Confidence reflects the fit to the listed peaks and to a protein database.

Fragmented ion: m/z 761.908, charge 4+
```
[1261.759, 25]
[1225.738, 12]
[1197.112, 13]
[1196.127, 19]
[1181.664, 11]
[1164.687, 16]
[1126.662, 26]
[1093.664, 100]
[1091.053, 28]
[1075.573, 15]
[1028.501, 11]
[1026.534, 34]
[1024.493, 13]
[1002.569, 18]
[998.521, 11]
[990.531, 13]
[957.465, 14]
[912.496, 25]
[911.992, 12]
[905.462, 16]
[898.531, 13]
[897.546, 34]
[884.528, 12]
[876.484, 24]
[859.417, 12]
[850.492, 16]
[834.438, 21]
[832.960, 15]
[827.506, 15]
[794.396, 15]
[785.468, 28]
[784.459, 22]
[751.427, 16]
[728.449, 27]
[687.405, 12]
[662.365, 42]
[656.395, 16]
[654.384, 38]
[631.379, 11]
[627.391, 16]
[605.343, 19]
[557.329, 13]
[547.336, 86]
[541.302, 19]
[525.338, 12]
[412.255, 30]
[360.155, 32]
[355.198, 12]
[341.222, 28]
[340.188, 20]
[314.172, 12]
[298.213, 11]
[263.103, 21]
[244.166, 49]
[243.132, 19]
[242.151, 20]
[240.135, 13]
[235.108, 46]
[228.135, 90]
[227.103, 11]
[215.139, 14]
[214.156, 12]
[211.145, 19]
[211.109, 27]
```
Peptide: VQIAIEPIEGGDASYEFVNK[Carbamidomethyl]VTGGRIPK - more likely than not
Precursor neutral mass: 3043.603 Da
Ion assignments: b2 (228.135), y2 (244.166), b6 (654.384), y19^2 (1026.534), b4 (412.255), b3 (341.222), y20^2 (1091.053), y7 (728.449), b2-NH3 (211.109), y10 (1126.662), y16^2+i (912.496), y15^2 (876.484), IEP internal (340.188), y22^2 (1196.127), y6 (627.391), b7 (751.427), y14^2 (832.960), y8 (827.506), b5 (525.338), AIE internal (314.172), y16^2 (911.992), y11 (1225.738), IAI internal (298.213)

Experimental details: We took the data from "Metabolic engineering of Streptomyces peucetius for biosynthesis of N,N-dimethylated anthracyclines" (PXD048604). Sample: Streptomyces peucetius subsp. caesius. The protease here was trypsin. How were the spectra acquired? On Q Exactive HF, using HCD.